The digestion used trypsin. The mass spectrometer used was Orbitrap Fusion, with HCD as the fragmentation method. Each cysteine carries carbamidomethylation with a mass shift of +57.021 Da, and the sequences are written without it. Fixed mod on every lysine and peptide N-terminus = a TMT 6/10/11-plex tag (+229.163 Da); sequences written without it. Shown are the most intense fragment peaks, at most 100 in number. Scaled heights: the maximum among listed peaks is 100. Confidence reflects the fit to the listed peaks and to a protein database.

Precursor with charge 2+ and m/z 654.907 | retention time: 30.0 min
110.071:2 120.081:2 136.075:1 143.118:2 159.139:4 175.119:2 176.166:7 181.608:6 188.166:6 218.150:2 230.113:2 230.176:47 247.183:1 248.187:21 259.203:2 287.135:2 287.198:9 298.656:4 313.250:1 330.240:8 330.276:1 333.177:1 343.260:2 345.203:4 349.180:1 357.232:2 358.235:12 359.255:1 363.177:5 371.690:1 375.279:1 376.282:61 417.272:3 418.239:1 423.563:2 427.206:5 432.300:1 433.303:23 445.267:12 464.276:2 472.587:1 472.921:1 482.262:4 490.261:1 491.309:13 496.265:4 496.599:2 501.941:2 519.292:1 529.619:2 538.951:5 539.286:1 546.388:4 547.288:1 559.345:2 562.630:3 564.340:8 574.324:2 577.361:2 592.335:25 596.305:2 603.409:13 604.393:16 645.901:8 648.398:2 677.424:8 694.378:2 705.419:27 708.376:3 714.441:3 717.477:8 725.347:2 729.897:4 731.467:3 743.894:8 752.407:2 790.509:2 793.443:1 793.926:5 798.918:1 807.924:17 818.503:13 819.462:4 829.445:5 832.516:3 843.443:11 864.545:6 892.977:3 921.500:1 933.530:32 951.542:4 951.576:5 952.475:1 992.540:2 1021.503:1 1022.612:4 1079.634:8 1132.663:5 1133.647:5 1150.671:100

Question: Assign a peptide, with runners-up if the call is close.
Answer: GASFIIDK (confidence 0.99)

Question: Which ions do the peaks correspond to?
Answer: 120.081 (immonium F), 259.203 (a1), 287.198 (b1), 330.240 (a2), 358.235 (b2), 359.255 (y1-NH3), 376.282 (y1), 417.272 (a3), 445.267 (b3), 491.309 (y2), 564.340 (a4), 574.324 (b4-H2O), 592.335 (b4), 604.393 (y3), 645.901 (precursor-H2O(2+)), 677.424 (a5), 705.419 (b5), 717.477 (y4), 790.509 (a6), 818.503 (b6), 864.545 (y5), 933.530 (b7), 951.576 (y6), 1022.612 (y7)

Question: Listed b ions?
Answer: b1, b2, b3, b4, b5, b6 and b7.

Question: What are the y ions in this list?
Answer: y1, y2, y3, y4, y5, y6 and y7.

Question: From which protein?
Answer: D-allose-binding periplasmic protein (alsB, P39265), residues 144 to 151.

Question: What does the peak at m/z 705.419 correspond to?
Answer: At m/z 705.419: b5, corresponding to the first 5 residues (GASFI), charge 1+.